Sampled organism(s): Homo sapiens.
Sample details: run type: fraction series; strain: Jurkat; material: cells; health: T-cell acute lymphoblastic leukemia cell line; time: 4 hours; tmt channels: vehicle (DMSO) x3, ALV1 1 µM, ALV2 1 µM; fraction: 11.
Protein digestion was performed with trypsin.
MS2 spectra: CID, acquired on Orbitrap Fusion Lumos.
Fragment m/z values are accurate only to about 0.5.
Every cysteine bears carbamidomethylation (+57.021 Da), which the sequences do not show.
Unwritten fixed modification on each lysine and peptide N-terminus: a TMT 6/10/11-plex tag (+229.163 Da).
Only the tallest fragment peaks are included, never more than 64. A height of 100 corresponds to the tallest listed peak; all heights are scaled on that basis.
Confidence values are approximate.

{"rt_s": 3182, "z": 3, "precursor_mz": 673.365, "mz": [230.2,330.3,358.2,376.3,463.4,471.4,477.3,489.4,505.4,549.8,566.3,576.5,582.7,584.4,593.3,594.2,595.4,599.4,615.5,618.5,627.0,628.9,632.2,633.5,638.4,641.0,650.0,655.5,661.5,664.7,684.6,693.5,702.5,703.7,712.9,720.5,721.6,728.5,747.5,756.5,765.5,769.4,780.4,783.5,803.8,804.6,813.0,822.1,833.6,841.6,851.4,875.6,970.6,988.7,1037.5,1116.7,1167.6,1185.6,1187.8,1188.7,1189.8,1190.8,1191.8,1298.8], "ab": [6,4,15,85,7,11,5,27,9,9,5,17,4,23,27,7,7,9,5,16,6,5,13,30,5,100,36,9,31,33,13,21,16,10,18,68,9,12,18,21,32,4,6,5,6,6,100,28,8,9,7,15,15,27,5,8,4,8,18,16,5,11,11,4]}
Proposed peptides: {"TYTSTSNNSISGSLK": 0.99}
Mods: only the fixed ones; Elemental formula: C80[13C]8H146N20[15N]2O31; Calculated monoisotopic mass: 2017.0733 Da; Explained intensity: 66%; Bonds covered: 9 of 14; Protein: Protein AF-10 (MLLT10, P55197); Organism: Homo sapiens; Measured neutral mass: 2017.073 Da; Order not fixed by the main ion series: T1-T3, S4-T5, S6-N8
Fragment matches: 376.3 = y1, 489.4 = y2, 576.5 = y3, 633.5 = y4, 720.5 = y5, 833.6 = y6, 618.5 = y10^2, 595.4 = b3, 783.5 = b5, 549.8 = b8^2, 1185.6 = b9, 593.3 = b9^2, 1298.8 = b10, 650.0 = b10^2, 693.5 = b11^2, 765.5 = b13^2, 822.1 = b14^2, 358.2 = y1-H2O, 471.4 = y2-H2O, 615.5 = y4-H2O, 702.5 = y5-H2O, 1167.6 = b9-H2O, 584.4 = b9-H2O^2, 641.0 = b10-H2O^2, 684.6 = b11-H2O^2, 756.5 = b13-H2O^2, 813.0 = b14-H2O^2, 721.6 = y5 13C